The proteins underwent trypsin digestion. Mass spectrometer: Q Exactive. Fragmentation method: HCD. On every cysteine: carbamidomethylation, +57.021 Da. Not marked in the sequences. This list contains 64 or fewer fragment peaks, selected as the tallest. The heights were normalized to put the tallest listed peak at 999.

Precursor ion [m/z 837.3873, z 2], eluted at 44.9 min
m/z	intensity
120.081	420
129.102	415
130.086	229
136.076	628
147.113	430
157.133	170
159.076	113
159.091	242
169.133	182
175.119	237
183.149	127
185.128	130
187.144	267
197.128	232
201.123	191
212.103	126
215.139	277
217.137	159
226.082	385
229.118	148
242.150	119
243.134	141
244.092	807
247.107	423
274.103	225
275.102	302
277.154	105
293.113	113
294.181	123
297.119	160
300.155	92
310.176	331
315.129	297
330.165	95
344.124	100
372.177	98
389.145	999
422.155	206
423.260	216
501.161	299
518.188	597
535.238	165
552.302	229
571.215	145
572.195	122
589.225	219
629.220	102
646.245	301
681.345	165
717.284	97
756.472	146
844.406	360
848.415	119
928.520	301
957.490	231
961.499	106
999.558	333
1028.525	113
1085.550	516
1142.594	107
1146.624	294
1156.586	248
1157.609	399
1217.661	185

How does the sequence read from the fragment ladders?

The neutral mass is 1672.760 Da for the 2+ precursor at m/z 837.3873.

Take water plus a proton (19.018) as the start and read the y series from the C-terminus:
y1 147.113: +128.095 = K
y2 310.176: +163.063 = Y
y3 423.260: +113.084 = L/I
y4 552.302: +129.042 = E
y5 681.345: +129.043 = E
y6 844.406: +163.061 = Y
y7 957.490: +113.084 = L/I
y8 1028.525: +71.035 = A
y9 1085.550: +57.025 = G
y10 1156.586: +71.036 = A
What remains between the final y ion and the whole peptide (MH+)? 517.18 = a gap, not read here

The b-ion series, read from the N-terminus, with a start of 1.007 (one proton):
b? 275.102: +274.095 = a gap, not read here
b? 389.145: +114.043 = N
b? 518.188: +129.043 = E
b? 589.225: +71.037 = A
b? 646.245: +57.020 = G
b? 717.284: +71.039 = A

Partial sequence: (274.095 Da)NEAGALYEELYK. Mass does not tell L from I, so L stands for either.

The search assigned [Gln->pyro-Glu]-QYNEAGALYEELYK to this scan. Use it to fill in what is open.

274.095 = [Gln->pyro-Glu]-QY (calculated 274.095)
Calculated mass 1672.762 Da; observed 1672.760 Da.

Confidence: 99%
Fragment annotation: 129.102 is y1-H2O, 130.086 is y1-NH3, 136.076 is Y immonium, 147.113 is y1, 157.133 is AL-CO internal, 185.128 is AL internal, 215.139 is EL-CO internal, 226.082 is NE-H2O internal, 242.150 is GAL internal, 243.134 is EL internal, 244.092 is NE internal, 247.107 is a2, 275.102 is b2, 277.154 is LY internal, 293.113 is YE internal, 297.119 is NEA-H2O internal, 310.176 is y2, 315.129 is NEA internal, 372.177 is EEL internal, 389.145 is b3, 422.155 is YEE internal, 423.260 is y3, 501.161 is b4-NH3, 518.188 is b4, 535.238 is LYEE internal, 552.302 is y4, 571.215 is b5-H2O, 572.195 is b5-NH3, 589.225 is b5, 629.220 is b6-NH3, 646.245 is b6, 681.345 is y5, 717.284 is b7, 844.406 is y6, 957.490 is y7, 1028.525 is y8, 1085.550 is y9, 1156.586 is y10